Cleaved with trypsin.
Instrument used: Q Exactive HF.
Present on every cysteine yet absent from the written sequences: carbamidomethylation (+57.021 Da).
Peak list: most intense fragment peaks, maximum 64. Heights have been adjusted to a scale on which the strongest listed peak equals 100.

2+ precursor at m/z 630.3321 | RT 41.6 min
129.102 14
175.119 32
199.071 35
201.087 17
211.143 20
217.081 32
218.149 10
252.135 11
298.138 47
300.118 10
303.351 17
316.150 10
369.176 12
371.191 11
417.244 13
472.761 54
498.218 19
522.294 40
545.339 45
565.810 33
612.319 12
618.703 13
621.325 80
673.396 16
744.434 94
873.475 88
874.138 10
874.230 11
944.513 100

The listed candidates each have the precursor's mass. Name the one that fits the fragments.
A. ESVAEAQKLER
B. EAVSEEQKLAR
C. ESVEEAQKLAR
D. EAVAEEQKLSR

A.

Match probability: 99%
Fragment assignments:
mz,ion
175.119,y1 +R
417.244,y3 +LE
545.339,y4 +K
673.396,y5 +Q
744.434,y6 +A
873.475,y7 +E
944.513,y8 +A
472.761,y8++
522.294,y9++ +V
565.810,y10++ +S
217.081,b2 +ES
316.150,b3 +V
199.071,b2-H2O
298.138,b3-H2O
369.176,b4-H2O
498.218,b5-H2O
621.325,p-H2O++
201.087,int(AE)
371.191,int(VAEA)